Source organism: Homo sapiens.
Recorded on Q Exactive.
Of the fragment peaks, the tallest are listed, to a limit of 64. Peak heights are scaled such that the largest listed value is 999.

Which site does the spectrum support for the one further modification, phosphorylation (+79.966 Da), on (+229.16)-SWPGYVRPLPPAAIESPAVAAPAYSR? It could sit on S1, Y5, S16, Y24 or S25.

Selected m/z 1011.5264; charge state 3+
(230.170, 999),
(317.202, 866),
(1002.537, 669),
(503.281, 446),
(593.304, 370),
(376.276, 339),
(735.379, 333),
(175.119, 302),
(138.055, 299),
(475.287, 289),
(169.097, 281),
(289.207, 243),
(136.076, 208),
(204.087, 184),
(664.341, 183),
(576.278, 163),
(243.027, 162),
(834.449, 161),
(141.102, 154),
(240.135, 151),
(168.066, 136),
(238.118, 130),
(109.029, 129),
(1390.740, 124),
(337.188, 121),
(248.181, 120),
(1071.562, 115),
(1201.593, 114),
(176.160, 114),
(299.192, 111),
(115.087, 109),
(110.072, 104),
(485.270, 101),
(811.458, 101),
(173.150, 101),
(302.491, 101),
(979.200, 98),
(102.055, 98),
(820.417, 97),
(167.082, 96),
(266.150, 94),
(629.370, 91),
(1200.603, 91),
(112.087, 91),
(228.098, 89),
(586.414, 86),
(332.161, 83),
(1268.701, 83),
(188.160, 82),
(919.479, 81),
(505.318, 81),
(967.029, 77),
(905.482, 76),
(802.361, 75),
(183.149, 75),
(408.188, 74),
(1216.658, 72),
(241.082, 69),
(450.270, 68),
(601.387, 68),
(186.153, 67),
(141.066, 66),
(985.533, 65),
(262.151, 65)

The peptide is (+229.16)-SWPGYVRPLPPAAIES(+79.97)PAVAAPAYSR, with the modification on S16. The evidence from y5 at 593.304, y7 at 735.379 and y10 at 1002.537 fits S16 and not Y24. The fragment evidence, y5 at 593.304, y7 at 735.379 and y10 at 1002.537, agrees with S16 but not with S25. The modification must be on S16, not on Y5, to fit b13^2 at 811.458, b5 at 820.417 and b6 at 919.479.

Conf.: 99%
Explained peaks:
mz,ion
175.119,y1
262.151,y2
593.304,y5
664.341,y6
735.379,y7
834.449,y8
905.482,y9
1002.537,y10
317.202,b1
503.281,b2
820.417,b5
919.479,b6
811.458,b13^2
408.188,y3-NH3
576.278,y5-NH3
1071.562,y11-H3PO4
1200.603,y12-H3PO4
1216.658,y24-H3PO4^2
485.270,b2-H2O
1268.701,b9-NH3
967.029,b16-H3PO4^2
289.207,a1
475.287,a2
141.102,internal PA-CO
169.097,internal PA
240.135,internal PAA
266.150,internal PPA
332.161,internal PAY
337.188,internal PPAA
450.270,internal PPAAI
102.055,imm E
112.087,imm R-NH3
136.076,imm Y
230.170,intact tag
1201.593,y12-H3PO4 13C